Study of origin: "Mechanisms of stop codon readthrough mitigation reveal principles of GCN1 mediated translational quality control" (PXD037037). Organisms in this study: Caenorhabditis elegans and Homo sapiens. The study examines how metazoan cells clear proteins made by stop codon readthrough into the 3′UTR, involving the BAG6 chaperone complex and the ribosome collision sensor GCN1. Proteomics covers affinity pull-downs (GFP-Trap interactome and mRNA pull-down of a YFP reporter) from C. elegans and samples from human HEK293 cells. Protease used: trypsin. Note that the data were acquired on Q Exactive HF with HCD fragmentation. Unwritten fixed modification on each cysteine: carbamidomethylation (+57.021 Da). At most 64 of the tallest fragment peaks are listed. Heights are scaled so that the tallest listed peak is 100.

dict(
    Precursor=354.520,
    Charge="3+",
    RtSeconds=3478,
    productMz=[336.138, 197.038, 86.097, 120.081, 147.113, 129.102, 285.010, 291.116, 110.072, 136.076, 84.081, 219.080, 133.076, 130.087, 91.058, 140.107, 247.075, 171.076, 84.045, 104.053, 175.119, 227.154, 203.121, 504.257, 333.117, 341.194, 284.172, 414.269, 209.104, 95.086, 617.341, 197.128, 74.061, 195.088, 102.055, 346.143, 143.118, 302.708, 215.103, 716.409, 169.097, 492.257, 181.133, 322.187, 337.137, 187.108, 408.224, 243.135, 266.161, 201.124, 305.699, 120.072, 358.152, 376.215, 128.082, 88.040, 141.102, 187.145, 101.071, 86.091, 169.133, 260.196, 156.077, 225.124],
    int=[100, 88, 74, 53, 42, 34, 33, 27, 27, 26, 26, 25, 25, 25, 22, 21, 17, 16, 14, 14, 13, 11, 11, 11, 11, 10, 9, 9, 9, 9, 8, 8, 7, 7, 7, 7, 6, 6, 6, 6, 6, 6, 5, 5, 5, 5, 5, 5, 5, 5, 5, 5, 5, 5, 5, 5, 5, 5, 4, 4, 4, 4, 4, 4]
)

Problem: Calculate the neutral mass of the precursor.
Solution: 1060.538 Da, where the mass equals 3 times (m/z − 1.00728).

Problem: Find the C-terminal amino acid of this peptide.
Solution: Lysine (K)

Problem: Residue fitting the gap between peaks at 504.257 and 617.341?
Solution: The difference is 113.084, which corresponds to leucine or isoleucine (L/I), residue mass 113.084.

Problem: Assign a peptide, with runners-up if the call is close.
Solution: VDMVLYGHK
Estimated confidence: 0.99

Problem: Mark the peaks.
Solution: Imm-L/I at 86.097, y(1) at 147.113, y(1)-H2O at 129.102, Imm-H at 110.072, Imm-Y at 136.076, Imm-K-NH3 at 84.081, y(1)-NH3 at 130.087, Imm-M at 104.053, y(4) at 504.257, y(3) at 341.194, y(2) at 284.172, y(5) at 617.341, y(1)^2 at 74.061, b(3) at 346.143, b(2) at 215.103, y(6) at 716.409, a(2) at 187.108, y(2)-H2O at 266.161, internal-YGH at 358.152, Imm-D at 88.040

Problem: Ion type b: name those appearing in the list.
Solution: b2 and b3.